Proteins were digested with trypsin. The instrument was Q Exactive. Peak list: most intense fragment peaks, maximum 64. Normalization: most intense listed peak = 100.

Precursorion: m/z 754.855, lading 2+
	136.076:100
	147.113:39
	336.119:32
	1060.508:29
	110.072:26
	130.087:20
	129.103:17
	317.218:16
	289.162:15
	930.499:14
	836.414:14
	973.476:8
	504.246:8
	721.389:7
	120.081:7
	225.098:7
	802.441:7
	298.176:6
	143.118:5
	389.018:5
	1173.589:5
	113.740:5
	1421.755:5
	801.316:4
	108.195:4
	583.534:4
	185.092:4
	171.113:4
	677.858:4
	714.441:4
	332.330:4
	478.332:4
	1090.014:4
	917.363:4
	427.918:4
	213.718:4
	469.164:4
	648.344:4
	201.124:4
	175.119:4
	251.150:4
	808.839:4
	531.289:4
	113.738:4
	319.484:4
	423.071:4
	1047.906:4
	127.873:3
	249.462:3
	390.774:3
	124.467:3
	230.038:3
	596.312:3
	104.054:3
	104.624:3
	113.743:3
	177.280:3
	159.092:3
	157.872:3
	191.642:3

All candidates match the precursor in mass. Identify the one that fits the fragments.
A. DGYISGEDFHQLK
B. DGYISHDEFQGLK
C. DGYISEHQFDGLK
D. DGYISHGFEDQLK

Candidate B: DGYISHDEFQGLK. The b and y ions that match come to 5 for A, 9 for B, 6 for C and 6 for D.

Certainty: high
Labelled peaks: 136.076 is imm Y | 147.113 is y1+ | 336.119 is b3+ | 1060.508 is y9+ | 110.072 is imm H | 130.087 is y1-NH3+ | 129.103 is y1-H2O+ | 317.218 is y3+ | 836.414 is y7+ | 973.476 is y8+ | 721.389 is y6+ | 120.081 is imm F | 225.098 is int(SH) | 143.118 is int(GL-CO) | 1173.589 is y10+ | 171.113 is int(GL) | 917.363 is b8+ | 201.124 is int(IS)